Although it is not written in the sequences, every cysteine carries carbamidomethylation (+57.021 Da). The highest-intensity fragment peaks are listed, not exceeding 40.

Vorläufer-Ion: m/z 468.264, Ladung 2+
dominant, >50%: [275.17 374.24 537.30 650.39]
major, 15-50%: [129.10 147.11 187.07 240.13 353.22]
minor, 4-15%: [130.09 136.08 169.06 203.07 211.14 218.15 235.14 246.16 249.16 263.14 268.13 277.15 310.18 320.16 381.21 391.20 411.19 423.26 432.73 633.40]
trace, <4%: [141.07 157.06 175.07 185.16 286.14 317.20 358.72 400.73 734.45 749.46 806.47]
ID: EGVLYVGAK
Estimated confidence: 0.99
Formula: C43H70N10O13
Share of listed intensity explained: 80%
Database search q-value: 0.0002
Source protein: Gamma-synuclein (SNCG, A0A8C0LYY3)
Location: 35-43
Protein's organism: Canis lupus
Precursor neutral mass: 934.513 Da
Order not fixed by the main ion series: none
Ions assigned:
129.10  y1-H2O
130.09  y1-NH3
136.08  immonium Y
147.11  y1
169.06  b2-H2O
187.07  b2
218.15  y2
235.14  internal YV-CO
249.16  internal LY-CO
263.14  internal YV
268.13  b3-H2O
275.17  y3
277.15  internal LY
286.14  b3
320.16  internal YVG
374.24  y4
381.21  b4-H2O
391.20  internal YVGA
537.30  y5
650.39  y6
749.46  y7
806.47  y8

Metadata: The sample was prepared from Canis lupus familiaris. Conditions of this sample: strain: MDCK; material: small extracellular vesicles (100,000 g pellet) from conditioned medium; medium: culture medium without fetal bovine serum. Peptides were produced with trypsin as the protease. Analysis was carried out on Q Exactive.